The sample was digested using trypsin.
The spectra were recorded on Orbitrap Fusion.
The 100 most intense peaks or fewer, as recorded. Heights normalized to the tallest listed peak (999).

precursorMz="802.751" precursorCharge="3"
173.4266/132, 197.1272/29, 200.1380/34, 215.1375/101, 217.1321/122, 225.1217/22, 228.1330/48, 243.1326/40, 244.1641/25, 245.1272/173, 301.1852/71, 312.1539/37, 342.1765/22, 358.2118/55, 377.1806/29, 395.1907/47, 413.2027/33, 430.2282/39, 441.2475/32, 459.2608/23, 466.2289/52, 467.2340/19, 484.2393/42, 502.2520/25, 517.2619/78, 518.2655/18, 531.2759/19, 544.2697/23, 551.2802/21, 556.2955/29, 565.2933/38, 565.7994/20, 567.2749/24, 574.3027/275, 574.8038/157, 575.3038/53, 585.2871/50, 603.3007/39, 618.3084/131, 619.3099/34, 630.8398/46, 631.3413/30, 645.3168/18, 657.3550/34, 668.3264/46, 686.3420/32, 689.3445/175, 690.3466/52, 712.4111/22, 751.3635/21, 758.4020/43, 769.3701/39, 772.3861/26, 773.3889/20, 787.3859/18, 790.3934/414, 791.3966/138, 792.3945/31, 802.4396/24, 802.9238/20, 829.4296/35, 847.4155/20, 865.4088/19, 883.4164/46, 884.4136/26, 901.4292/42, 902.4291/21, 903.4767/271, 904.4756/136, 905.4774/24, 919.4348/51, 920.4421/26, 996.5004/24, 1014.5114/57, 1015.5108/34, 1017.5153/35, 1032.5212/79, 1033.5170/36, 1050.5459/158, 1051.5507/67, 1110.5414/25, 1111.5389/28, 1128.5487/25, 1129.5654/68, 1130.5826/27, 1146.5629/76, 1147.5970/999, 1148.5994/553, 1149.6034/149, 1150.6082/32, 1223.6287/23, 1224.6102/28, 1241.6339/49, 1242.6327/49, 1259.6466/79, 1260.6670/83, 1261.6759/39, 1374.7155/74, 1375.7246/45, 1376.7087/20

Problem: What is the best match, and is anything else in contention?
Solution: ELSTATTTNINLPFITATSEGPK
Match confidence: very strong, 99%

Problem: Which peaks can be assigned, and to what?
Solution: 200.1380 is int. NI-28, 215.1375 is a(2), 217.1321 is int. PF-28, 225.1217 is b(2)-18, 228.1330 is int. NI, 243.1326 is b(2), 244.1641 is y(2), 245.1272 is int. PF, 301.1852 is y(3), 312.1539 is b(3)-18, 342.1765 is int. NIN, 358.2118 is int. LPF, 413.2027 is b(4)-18, 430.2282 is y(4), 459.2608 is int. PFIT, 484.2393 is b(5)-18, 502.2520 is b(5), 517.2619 is y(5), 518.2655 is y(5)+i, 565.2933 is y(11)-18^2, 565.7994 is y(11)-18^2+i, 574.3027 is y(11)^2, 574.8038 is y(11)^2+i, 575.3038 is a(6), 585.2871 is b(6)-18, 603.3007 is b(6), 618.3084 is y(6), 619.3099 is y(6)+i, 630.8398 is y(12)^2, 631.3413 is int. PFITAT, 686.3420 is b(7)-18, 689.3445 is y(7), 690.3466 is y(7)+i, 772.3861 is y(8)-18, 773.3889 is y(8)-18+i, 787.3859 is b(8)-18, 790.3934 is y(8), 791.3966 is y(8)+i, 792.3945 is y(8)+2i, 901.4292 is b(9)-18, 902.4291 is b(9)-18+i, 903.4767 is y(9), 904.4756 is y(9)+i, 905.4774 is y(9)+2i, 919.4348 is b(9), 920.4421 is b(9)+i, 1014.5114 is b(10)-18, 1015.5108 is b(10)-18+i, 1032.5212 is b(10), 1033.5170 is b(10)+i, 1050.5459 is y(10), 1051.5507 is y(10)+i, 1128.5487 is b(11)-18, 1130.5826 is y(11)-17, 1146.5629 is b(11), 1147.5970 is y(11), 1148.5994 is y(11)+i, 1149.6034 is y(11)+2i, 1150.6082 is y(11)+3i, 1241.6339 is b(12)-18, 1242.6327 is b(12)-17, 1259.6466 is b(12), 1260.6670 is y(12), 1261.6759 is y(12)+i, 1374.7155 is y(13), 1375.7246 is y(13)+i

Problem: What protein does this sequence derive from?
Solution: Chaperone protein DnaK (dnaK, A0ABV1DDA4, Enterocloster hominis), residues 243 to 265.

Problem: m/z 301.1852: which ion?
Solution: m/z 301.1852: y(3), the last 3 residues (GPK), charge 1+.